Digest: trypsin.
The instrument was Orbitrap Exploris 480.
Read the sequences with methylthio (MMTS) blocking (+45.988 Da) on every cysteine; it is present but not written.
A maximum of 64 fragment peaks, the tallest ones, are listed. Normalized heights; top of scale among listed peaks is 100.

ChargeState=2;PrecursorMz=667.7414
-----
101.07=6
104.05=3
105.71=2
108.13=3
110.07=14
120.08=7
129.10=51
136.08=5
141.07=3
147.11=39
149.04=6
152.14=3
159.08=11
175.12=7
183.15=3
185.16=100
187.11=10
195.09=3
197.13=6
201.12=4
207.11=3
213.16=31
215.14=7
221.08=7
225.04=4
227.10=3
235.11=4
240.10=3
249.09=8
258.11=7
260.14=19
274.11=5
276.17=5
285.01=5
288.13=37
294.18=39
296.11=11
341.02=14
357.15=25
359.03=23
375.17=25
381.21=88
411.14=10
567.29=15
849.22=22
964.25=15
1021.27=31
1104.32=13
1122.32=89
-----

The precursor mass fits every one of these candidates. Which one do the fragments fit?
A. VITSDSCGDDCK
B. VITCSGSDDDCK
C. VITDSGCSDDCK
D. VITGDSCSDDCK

D fits best.

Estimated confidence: 99%
Peak annotations: {"147.11": "y1", "185.16": "a2", "197.13": "internal IT-H2O", "213.16": "b2", "215.14": "internal IT", "296.11": "y2", "411.14": "y3", "849.22": "y7", "964.25": "y8", "1021.27": "y9", "1104.32": "y10-H2O", "1122.32": "y10"}